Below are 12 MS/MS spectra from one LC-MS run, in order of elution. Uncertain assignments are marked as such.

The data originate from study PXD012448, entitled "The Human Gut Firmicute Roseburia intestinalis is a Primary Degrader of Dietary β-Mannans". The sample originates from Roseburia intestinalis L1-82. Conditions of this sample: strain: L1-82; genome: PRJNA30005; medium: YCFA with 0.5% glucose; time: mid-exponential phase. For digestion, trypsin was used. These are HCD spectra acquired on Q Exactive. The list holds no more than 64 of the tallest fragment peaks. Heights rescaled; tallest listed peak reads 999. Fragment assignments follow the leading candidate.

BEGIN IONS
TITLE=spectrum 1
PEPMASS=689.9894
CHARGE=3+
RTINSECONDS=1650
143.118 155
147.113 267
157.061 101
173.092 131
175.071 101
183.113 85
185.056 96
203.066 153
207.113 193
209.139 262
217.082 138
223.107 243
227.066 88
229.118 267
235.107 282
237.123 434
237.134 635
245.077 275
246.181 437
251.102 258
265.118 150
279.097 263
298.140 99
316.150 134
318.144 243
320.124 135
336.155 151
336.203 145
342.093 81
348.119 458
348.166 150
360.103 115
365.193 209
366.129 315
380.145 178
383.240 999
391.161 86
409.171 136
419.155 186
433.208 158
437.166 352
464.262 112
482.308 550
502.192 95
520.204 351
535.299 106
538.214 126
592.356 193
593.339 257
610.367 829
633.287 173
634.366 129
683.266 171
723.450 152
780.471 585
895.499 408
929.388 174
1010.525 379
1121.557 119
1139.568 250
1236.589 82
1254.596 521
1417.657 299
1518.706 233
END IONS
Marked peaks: 147.113 -> y1, 246.181 -> y2, 383.240 -> y3, 482.308 -> y4, 610.367 -> y5, 723.450 -> y6, 780.471 -> y7, 895.499 -> y8, 1010.525 -> y9, 1139.568 -> y10, 1254.596 -> y11, 1417.657 -> y12, 1518.706 -> y13, 229.118 -> b2, 316.150 -> b3, 929.388 -> b8, 593.339 -> y5-NH3, 1121.557 -> y10-H2O, 1236.589 -> y11-H2O, 298.140 -> b3-H2O, 633.287 -> b6-H2O, 173.092 -> int. AT, 175.071 -> int. N[Deamidated]S-CO, 185.056 -> int. N[Deamidated]S-H2O, 203.066 -> int. N[Deamidated]S, 207.113 -> int. YA-CO, 209.139 -> int. VH-CO, 217.082 -> int. DE-CO, 223.107 -> int. SY-CO, 227.066 -> int. DE-H2O, 235.107 -> int. YA, 237.123 -> int. TY-CO, 237.134 -> int. VH, 245.077 -> int. DE, 251.102 -> int. SY, 265.118 -> int. TY, 279.097 -> int. YD, 318.144 -> int. YAT-H2O, 336.155 -> int. YAT, 336.203 -> int. VHV, 342.093 -> int. DED-H2O, 348.119 -> int. N[Deamidated]SY-H2O, 360.103 -> int. DED, 365.193 -> int. QVH, 366.129 -> int. N[Deamidated]SY, 380.145 -> int. TYD, 437.166 -> int. N[Deamidated]SYA, 464.262 -> int. QVHV
Best hit: IN[Deamidated]SYATYDEDDGIQVHVK, probability 0.98
Molecular formula: C90H134N22O34
Cleavages seen: 15 of 17
Neutral mass: 2066.946 Da

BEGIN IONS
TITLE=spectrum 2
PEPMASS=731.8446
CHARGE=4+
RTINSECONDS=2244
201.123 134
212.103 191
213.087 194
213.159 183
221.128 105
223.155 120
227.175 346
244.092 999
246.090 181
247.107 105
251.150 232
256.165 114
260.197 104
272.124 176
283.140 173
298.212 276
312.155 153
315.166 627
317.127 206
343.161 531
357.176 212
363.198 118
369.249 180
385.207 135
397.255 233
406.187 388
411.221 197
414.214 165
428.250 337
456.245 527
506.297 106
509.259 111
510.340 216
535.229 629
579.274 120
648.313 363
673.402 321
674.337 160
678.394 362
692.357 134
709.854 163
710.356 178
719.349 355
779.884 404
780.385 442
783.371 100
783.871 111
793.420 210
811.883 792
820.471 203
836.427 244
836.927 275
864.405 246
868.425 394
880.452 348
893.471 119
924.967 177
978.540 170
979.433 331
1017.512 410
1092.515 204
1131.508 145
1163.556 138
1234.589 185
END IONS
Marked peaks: 406.187 -> y3, 535.229 -> y4, 648.313 -> y5, 719.349 -> y6, 1131.508 -> y10, 246.090 -> b2, 317.127 -> b3
Best hit: MNAAGATVVN[Deamidated]GEGVIAHEAPDAEALEAC[Carbamidomethyl]R, probability 0.85; else anything else, probability 0.15
Molecular formula: C120H194N36O45S2
Cleavages seen: 7 of 28
Neutral mass: 2923.349 Da

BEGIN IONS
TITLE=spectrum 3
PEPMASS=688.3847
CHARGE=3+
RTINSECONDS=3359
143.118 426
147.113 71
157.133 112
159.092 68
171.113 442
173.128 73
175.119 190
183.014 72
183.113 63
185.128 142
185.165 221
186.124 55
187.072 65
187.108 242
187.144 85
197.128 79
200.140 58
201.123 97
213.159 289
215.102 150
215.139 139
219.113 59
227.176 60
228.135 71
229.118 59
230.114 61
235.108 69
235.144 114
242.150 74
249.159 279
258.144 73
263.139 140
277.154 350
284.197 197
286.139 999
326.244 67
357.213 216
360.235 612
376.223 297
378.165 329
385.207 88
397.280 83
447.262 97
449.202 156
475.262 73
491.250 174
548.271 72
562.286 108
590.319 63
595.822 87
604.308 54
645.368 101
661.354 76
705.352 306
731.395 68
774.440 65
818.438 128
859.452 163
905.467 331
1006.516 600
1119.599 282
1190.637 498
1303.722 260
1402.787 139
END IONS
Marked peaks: 175.119 -> y1, 360.235 -> y2, 475.262 -> y3, 604.308 -> y4, 705.352 -> y5, 818.438 -> y6, 905.467 -> y7, 1006.516 -> y8, 1119.599 -> y9, 1190.637 -> y10, 595.822 -> y10++, 1303.722 -> y11, 1402.787 -> y12, 171.113 -> b2, 286.139 -> b3, 385.207 -> b4, 548.271 -> b5, 661.354 -> b6, 143.118 -> a2, 258.144 -> a3, 357.213 -> a4, 157.133 -> int. IA-CO, 173.128 -> int. SI-CO, 183.113 -> int. SI-H2O, 185.128 -> int. IA, 185.165 -> int. IV-CO, 187.072 -> int. AD, 187.108 -> int. DV-CO, 187.144 -> int. IT-CO, 197.128 -> int. IT-H2O, 201.123 -> int. SI, 213.159 -> int. IV, 215.102 -> int. DV, 215.139 -> int. IT, 235.144 -> int. VY-CO, 249.159 -> int. YI-CO, 263.139 -> int. VY, 277.154 -> int. YI, 284.197 -> int. VIA, 326.244 -> int. IVI, 376.223 -> int. VYI, 378.165 -> int. DVY, 397.280 -> int. IVIA, 449.202 -> int. ADVY, 491.250 -> int. DVYI
Best hit: VADVYIVIAITSITEDK[Carbamidomethyl]R, probability 0.90
Molecular formula: C92H155N23O30
Cleavages seen: 16 of 17
Neutral mass: 2062.132 Da

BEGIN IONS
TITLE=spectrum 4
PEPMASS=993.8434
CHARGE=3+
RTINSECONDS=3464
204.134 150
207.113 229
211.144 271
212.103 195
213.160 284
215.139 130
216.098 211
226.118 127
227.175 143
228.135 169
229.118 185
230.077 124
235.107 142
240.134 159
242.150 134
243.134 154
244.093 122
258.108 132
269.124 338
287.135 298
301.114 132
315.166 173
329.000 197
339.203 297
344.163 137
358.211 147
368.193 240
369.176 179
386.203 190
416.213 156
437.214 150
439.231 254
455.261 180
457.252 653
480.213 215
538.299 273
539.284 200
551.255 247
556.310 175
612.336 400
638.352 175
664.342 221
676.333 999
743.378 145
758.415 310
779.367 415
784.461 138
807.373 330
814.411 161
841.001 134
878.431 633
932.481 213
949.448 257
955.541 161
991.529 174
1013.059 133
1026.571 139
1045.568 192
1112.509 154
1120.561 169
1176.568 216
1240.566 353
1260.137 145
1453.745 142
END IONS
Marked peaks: 204.134 -> y2, 480.213 -> y4, 676.333 -> y6, 807.373 -> y7, 949.448 -> y9, 1112.509 -> y10, 1240.566 -> y12, 287.135 -> b3, 386.203 -> b4, 556.310 -> b6, 315.166 -> y3-H2O, 416.213 -> y4-CH4SO, 612.336 -> y6-CH4SO, 743.378 -> y7-CH4SO, 814.411 -> y8-CH4SO, 1176.568 -> y12-CH4SO, 269.124 -> b3-H2O, 368.193 -> b4-H2O, 369.176 -> b4-NH3, 439.231 -> b5-H2O, 538.299 -> b6-H2O, 539.284 -> b6-NH3, 638.352 -> b7-NH3, 358.211 -> a4, 216.098 -> int. GSA, 228.135 -> int. GLG, 242.150 -> int. IGA, 344.163 -> int. PVM[Oxidation]
Best hit: ANTVAVVSDGSAVLGLGNIGAYAAMPVM[Oxidation]EGK selected as M+1, probability 0.85; else anything else, probability 0.15
Molecular formula: C128H212N34O43S2
Cleavages seen: 10 of 30
Neutral mass: 2978.508 Da (M+1 peak)

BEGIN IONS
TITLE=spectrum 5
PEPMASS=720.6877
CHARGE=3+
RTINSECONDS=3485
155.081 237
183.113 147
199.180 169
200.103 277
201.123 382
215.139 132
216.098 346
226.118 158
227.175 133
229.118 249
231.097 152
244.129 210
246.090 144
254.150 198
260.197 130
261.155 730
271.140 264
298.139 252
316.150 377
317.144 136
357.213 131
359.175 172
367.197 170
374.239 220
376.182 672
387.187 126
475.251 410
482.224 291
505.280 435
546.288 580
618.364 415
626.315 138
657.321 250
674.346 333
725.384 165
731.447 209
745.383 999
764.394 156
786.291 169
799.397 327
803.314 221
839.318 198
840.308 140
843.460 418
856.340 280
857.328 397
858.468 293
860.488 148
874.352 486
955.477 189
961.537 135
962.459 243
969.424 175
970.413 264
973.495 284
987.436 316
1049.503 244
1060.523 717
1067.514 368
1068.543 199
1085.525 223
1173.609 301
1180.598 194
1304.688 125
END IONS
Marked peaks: 261.155 -> y2, 376.182 -> y3, 475.251 -> y4, 546.288 -> y5, 674.346 -> y6, 745.383 -> y7, 858.468 -> y8, 973.495 -> y9, 1060.523 -> y10, 1173.609 -> y11, 216.098 -> b2, 317.144 -> b3, 803.314 -> b8, 874.352 -> b9, 987.436 -> b10, 244.129 -> y2-NH3, 657.321 -> y6-NH3, 955.477 -> y9-H2O, 786.291 -> b8-NH3, 856.340 -> b9-H2O, 857.328 -> b9-NH3, 969.424 -> b10-H2O, 970.413 -> b10-NH3, 183.113 -> int. LS-H2O, 199.180 -> int. IL-CO, 200.103 -> int. AQ, 201.123 -> int. LS, 227.175 -> int. IL, 229.118 -> int. DI, 231.097 -> int. TE, 271.140 -> int. AQA, 298.139 -> int. LSD-H2O, 316.150 -> int. LSD, 387.187 -> int. SDIA
Best hit: TNTENN[Deamidated]GAAILSDIAQAVDNK, probability 0.80; else TNTEN[Deamidated]NGAAILSDIAQAVDNK, probability 0.15
The peaks do not settle the modification site.
Neutral mass: 2159.041 Da

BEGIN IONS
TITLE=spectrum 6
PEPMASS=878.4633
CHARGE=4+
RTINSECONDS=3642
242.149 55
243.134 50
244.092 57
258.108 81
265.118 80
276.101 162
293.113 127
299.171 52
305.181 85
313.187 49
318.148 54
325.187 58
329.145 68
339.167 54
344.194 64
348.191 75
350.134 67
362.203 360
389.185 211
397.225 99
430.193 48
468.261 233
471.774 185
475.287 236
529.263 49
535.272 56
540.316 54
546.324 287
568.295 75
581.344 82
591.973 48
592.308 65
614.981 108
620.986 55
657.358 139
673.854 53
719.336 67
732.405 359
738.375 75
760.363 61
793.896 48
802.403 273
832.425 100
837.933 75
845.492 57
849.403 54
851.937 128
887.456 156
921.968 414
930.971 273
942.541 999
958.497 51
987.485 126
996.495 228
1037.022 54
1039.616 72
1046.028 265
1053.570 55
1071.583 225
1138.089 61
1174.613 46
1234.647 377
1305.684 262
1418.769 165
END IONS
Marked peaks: 305.181 -> y3, 362.203 -> y4, 475.287 -> y5, 546.324 -> y6, 732.405 -> y7, 845.492 -> y8, 942.541 -> y9, 471.774 -> y9++, 1071.583 -> y10, 1234.647 -> y11, 1305.684 -> y12, 1418.769 -> y13, 276.101 -> b2, 389.185 -> b3, 719.336 -> b6, 832.425 -> b7, 1174.613 -> b10, 673.854 -> b12++, 738.375 -> b13++, 802.403 -> b14++, 535.272 -> b14+++, 851.937 -> b15++, 568.295 -> b15+++, 887.456 -> b16++, 591.973 -> b16+++, 930.971 -> b17++, 620.986 -> b17+++, 996.495 -> b18++, 1046.028 -> b19++, 1138.089 -> b21++, 344.194 -> y4-H2O, 1053.570 -> y10-H2O, 325.187 -> b3-CH4SO, 540.316 -> b5-CH4SO, 793.896 -> b14-NH3++, 921.968 -> b17-H2O++, 987.485 -> b18-H2O++, 1037.022 -> b19-H2O++, 242.149 -> int. QI, 258.108 -> int. EQ, 265.118 -> int. YE-CO, 293.113 -> int. YE, 299.171 -> int. QVA, 318.148 -> int. SMV, 329.145 -> int. AEQ, 348.191 -> int. IAY, 397.225 -> int. PIW, 430.193 -> int. TAEQ, 468.261 -> int. PIWA, 581.344 -> int. PIWAI, 592.308 -> b16+++ isotope
Best hit: M[Oxidation]QIKSDLKDVTAEQVASMVIAYEPIWAIGTGK selected as M+2, probability 0.99
Molecular formula: C156H254N38O49S2
Cleavages seen: 23 of 31
Neutral mass: 3509.824 Da (M+2 peak)

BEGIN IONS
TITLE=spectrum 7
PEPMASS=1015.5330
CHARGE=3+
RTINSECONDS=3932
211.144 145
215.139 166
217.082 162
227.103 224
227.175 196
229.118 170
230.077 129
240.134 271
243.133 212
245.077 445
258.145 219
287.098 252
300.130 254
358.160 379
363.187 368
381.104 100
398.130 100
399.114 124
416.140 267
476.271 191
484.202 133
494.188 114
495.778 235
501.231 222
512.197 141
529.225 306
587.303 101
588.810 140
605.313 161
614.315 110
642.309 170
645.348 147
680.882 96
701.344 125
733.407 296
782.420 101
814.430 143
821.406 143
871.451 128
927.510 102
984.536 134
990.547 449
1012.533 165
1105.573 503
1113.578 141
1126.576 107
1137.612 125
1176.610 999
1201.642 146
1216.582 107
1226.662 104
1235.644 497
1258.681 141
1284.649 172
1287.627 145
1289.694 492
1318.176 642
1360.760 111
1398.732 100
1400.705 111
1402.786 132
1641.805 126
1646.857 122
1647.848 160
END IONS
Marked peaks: 363.187 -> y3, 476.271 -> y4, 605.313 -> y5, 733.407 -> y6, 990.547 -> y9, 495.778 -> y9++, 1105.573 -> y10, 1176.610 -> y11, 588.810 -> y11++, 1289.694 -> y12, 645.348 -> y12++, 1402.786 -> y13, 1646.857 -> y15, 1201.642 -> y22++, 287.098 -> b3, 416.140 -> b4, 529.225 -> b5, 642.309 -> b6, 1012.533 -> b9, 1126.576 -> b10, 1284.649 -> b12, 1641.805 -> b15, 821.406 -> b15++, 258.145 -> y2-H2O, 587.303 -> y5-H2O, 398.130 -> b4-H2O, 399.114 -> b4-NH3, 512.197 -> b5-NH3, 501.231 -> a5, 614.315 -> a6, 984.536 -> a9, 215.139 -> int. EL-CO, 217.082 -> int. SE, 227.175 -> int. LI, 229.118 -> int. ID, 230.077 -> int. ND, 243.133 -> int. EL, 245.077 -> int. DE, 358.160 -> int. DEL, 1647.848 -> y15 isotope
Best hit: GNDELIEKLNSAIDELLADGTVKEISEK selected as M+1, probability 0.99
Molecular formula: C130H219N33O50
Cleavages seen: 17 of 27
Neutral mass: 3043.577 Da (M+1 peak)

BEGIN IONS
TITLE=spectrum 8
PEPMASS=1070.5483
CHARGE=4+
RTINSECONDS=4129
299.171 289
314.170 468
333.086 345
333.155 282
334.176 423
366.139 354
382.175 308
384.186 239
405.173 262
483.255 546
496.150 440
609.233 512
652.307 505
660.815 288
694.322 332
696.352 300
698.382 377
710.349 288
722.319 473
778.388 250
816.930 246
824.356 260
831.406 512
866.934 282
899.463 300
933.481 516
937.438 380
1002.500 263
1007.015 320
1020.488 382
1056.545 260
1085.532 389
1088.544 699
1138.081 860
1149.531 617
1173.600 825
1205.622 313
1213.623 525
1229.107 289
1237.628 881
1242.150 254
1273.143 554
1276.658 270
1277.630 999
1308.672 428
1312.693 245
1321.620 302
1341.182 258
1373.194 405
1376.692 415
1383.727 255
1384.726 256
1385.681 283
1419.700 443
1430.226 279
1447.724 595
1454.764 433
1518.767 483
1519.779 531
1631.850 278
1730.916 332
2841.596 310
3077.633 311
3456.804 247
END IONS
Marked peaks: 778.388 -> y8, 1020.488 -> y10, 1149.531 -> y11, 1277.630 -> y12, 1376.692 -> y13, 1447.724 -> y14, 1518.767 -> y15, 1631.850 -> y16, 933.481 -> y18++, 1007.015 -> y19++, 1088.544 -> y20++, 1138.081 -> y21++, 1173.600 -> y22++, 1237.628 -> y23++, 1273.143 -> y24++, 1308.672 -> y25++, 1373.194 -> y26++, 334.176 -> b3, 609.233 -> b5, 722.319 -> b6, 937.438 -> b8, 660.815 -> b12++, 1419.700 -> b13, 710.349 -> b13++, 831.406 -> b15++, 866.934 -> b16++, 1085.532 -> y11-CH4SO, 1213.623 -> y12-CH4SO, 1312.693 -> y13-CH4SO, 1383.727 -> y14-CH4SO, 1454.764 -> y15-CH4SO, 1730.916 -> y17-CH4SO, 1056.545 -> y20-CH4SO++, 1205.622 -> y23-CH4SO++, 1229.107 -> y23-NH3++, 1276.658 -> y25-CH4SO++, 1341.182 -> y26-CH4SO++, 652.307 -> b12-NH3++, 694.322 -> a6, 299.171 -> int. QAV, 314.170 -> int. LEA, 333.086 -> int. GC[Carbamidomethyl]D, 382.175 -> int. YFA, 384.186 -> int. PATN, 483.255 -> int. PATNV, 496.150 -> int. YGC[Carbamidomethyl]D, 1384.726 -> y14-CH4SO isotope, 1519.779 -> y15 isotope
Best hit: IYGC[Carbamidomethyl]DISKPATNVLEAAQAVYFAYLAAVKEQNGAAM[Oxidation]SLGR selected as M+2, probability 0.99
Molecular formula: C189H298N50O59S2
Cleavages seen: 23 of 39
Neutral mass: 4278.164 Da (M+2 peak)

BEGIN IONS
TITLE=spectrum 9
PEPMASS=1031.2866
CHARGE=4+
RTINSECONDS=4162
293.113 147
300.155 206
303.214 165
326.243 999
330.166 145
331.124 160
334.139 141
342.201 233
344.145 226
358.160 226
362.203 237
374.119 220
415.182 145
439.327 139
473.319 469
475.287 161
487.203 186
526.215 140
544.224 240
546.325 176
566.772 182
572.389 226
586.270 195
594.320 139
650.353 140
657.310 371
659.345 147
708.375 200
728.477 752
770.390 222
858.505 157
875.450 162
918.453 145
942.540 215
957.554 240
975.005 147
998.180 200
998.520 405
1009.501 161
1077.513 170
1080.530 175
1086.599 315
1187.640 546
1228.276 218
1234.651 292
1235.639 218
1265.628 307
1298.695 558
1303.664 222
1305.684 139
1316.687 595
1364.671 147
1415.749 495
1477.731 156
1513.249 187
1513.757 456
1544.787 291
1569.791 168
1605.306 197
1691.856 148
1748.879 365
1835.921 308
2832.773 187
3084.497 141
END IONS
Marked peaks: 303.214 -> y2, 473.319 -> y4, 572.389 -> y5, 728.477 -> y7, 957.554 -> y9, 1086.599 -> y10, 1187.640 -> y11, 594.320 -> y11++, 1316.687 -> y12, 1415.749 -> y13, 708.375 -> y13++, 1544.787 -> y14, 1691.856 -> y15, 1748.879 -> y16, 1835.921 -> y17, 918.453 -> y17++, 975.005 -> y18++, 1477.731 -> y26++, 1513.249 -> y27++, 1569.791 -> y28++, 1605.306 -> y29++, 1265.628 -> y34+++, 326.243 -> b3, 439.327 -> b4, 875.450 -> b16-NH3++, 300.155 -> int. EVA, 330.166 -> int. ELS, 334.139 -> int. GFE, 344.145 -> int. DEV, 358.160 -> int. IED, 374.119 -> int. EDE, 415.182 -> int. DEVA, 487.203 -> int. IEDE, 1513.757 -> y27++ isotope
Best hit: VLIIEDEVAIADLEKDYLELSGFEVETENDGVVGLKR selected as M+2, probability 0.99
Molecular formula: C183H295N43O64
Cleavages seen: 20 of 36
Neutral mass: 4121.117 Da (M+2 peak)

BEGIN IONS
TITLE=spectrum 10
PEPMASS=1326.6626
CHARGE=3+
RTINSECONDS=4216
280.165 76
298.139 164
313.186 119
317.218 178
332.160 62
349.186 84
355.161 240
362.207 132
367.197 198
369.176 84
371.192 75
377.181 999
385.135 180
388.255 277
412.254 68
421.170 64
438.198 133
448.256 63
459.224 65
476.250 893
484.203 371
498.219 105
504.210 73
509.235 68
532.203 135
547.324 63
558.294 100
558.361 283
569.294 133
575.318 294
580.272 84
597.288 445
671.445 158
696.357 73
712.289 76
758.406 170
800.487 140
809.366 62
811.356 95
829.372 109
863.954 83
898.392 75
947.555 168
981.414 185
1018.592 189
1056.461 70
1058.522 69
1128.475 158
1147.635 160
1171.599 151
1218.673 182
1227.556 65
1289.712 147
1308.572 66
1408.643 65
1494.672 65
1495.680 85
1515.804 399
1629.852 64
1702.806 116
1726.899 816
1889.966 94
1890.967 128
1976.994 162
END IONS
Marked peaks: 317.218 -> y3, 388.255 -> y4, 558.361 -> y6, 671.445 -> y7, 800.487 -> y8, 947.555 -> y9, 1018.592 -> y10, 1147.635 -> y11, 1218.673 -> y12, 1289.712 -> y13, 1515.804 -> y15, 758.406 -> y15++, 1629.852 -> y16, 1726.899 -> y17, 863.954 -> y17++, 1889.966 -> y18, 1976.994 -> y19, 377.181 -> b3, 476.250 -> b4, 575.318 -> b5, 1058.522 -> b9, 1171.599 -> b10, 1702.806 -> b15, 459.224 -> b4-NH3, 558.294 -> b5-NH3, 349.186 -> a3, 448.256 -> a4, 547.324 -> a5, 298.139 -> int. PEA, 355.161 -> int. PEQ, 362.207 -> int. VYV, 369.176 -> int. PEAA, 371.192 -> int. QEL, 385.135 -> int. PDGD, 438.198 -> int. PNPE, 484.203 -> int. PEQE, 498.219 -> int. PEAAE, 509.235 -> int. PNPEA, 532.203 -> int. PDGDF, 580.272 -> int. PNPEAA, 597.288 -> int. PEQEL, 1890.967 -> y18 isotope
Best hit: NVYVVPEQELPDGDFPTVSYPNPEAAEAFELGLALGK selected as M+2, probability 0.99
Molecular formula: C182H271N41O59
Cleavages seen: 21 of 36
Neutral mass: 3976.966 Da (M+2 peak)

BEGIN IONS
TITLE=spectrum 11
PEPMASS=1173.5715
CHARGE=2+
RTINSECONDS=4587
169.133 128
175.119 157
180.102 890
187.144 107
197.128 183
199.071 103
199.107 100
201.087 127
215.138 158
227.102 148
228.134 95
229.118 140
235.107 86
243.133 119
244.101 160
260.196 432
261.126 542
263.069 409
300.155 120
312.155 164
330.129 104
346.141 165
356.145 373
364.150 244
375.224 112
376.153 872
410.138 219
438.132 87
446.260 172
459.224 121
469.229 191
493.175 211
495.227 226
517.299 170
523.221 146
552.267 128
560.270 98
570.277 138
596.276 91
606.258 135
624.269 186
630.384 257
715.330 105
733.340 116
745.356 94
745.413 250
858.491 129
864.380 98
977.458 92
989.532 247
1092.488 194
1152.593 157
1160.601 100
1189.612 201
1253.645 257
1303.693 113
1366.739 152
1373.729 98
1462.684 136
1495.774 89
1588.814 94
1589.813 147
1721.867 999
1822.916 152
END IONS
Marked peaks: 260.196 -> y2, 375.224 -> y3, 446.260 -> y4, 517.299 -> y5, 630.384 -> y6, 745.413 -> y7, 858.491 -> y8, 989.532 -> y9, 1152.593 -> y10, 1253.645 -> y11, 1366.739 -> y12, 1495.774 -> y13, 1721.867 -> y15, 1822.916 -> y16, 261.126 -> b2, 376.153 -> b3, 523.221 -> b4, 624.269 -> b5, 1092.488 -> b9, 197.128 -> b2-CH4SO, 312.155 -> b3-CH4SO, 459.224 -> b4-CH4SO, 560.270 -> b5-CH4SO, 606.258 -> b5-H2O, 495.227 -> a4, 596.276 -> a5, 187.144 -> int. IT-CO, 199.107 -> int. TP, 215.138 -> int. IT, 227.102 -> int. PE, 229.118 -> int. ID, 243.133 -> int. EI, 263.069 -> int. M[Oxidation]D, 300.155 -> int. DLA, 346.141 -> int. DFT-H2O, 356.145 -> int. PEE, 364.150 -> int. DFT, 410.138 -> int. M[Oxidation]DF, 469.229 -> int. PEEI, 570.277 -> int. PEEIT, 733.340 -> int. PEEITY
Best hit: LM[Oxidation]DFTPEEITYMIDLAADLK selected as M+1, probability 0.99
Molecular formula: C105H165N21O35S2
Cleavages seen: 16 of 19
Neutral mass: 2345.128 Da (M+1 peak)

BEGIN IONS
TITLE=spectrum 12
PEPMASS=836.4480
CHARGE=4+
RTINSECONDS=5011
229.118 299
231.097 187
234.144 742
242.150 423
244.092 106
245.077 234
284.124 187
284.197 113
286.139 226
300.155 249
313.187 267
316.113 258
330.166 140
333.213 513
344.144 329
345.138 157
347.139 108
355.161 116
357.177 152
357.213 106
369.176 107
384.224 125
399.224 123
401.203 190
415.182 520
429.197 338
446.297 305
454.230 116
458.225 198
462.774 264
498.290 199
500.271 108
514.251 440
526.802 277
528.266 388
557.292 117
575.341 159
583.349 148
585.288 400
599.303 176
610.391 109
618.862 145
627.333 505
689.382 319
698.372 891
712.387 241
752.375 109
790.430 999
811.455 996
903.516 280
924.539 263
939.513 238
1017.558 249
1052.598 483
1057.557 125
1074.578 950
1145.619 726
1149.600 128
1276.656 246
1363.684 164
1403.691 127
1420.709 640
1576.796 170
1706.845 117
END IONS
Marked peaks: 234.144 -> y2, 333.213 -> y3, 446.297 -> y4, 575.341 -> y5, 689.382 -> y6, 790.430 -> y7, 903.516 -> y8, 1017.558 -> y9, 1074.578 -> y10, 1145.619 -> y11, 1276.656 -> y12, 1363.684 -> y13, 1420.709 -> y14, 1576.796 -> y16, 300.155 -> b3, 429.197 -> b4, 528.266 -> b5, 627.333 -> b6, 698.372 -> b7, 811.455 -> b8, 924.539 -> b9, 1052.598 -> b11, 1057.557 -> y10-NH3, 1403.691 -> y14-NH3, 401.203 -> a4, 500.271 -> a5, 229.118 -> int. EV, 231.097 -> int. TE, 242.150 -> int. IAG, 244.092 -> int. NE, 245.077 -> int. DE, 284.197 -> int. VAI, 286.139 -> int. VEG, 313.187 -> int. AGLA, 316.113 -> int. ADE, 330.166 -> int. TEV, 344.144 -> int. DEV, 345.138 -> int. TNE, 347.139 -> int. GSMA, 357.177 -> int. NEL, 357.213 -> int. LAAT, 399.224 -> int. EVVA, 415.182 -> int. ADEV, 458.225 -> int. ITNE
Best hit: IADEVVAIIAGLAATEVEGVGSMAGNITNELVSK selected as M+1, probability 0.99
Molecular formula: C144H245N37O51S
Cleavages seen: 22 of 33
Neutral mass: 3341.763 Da (M+1 peak)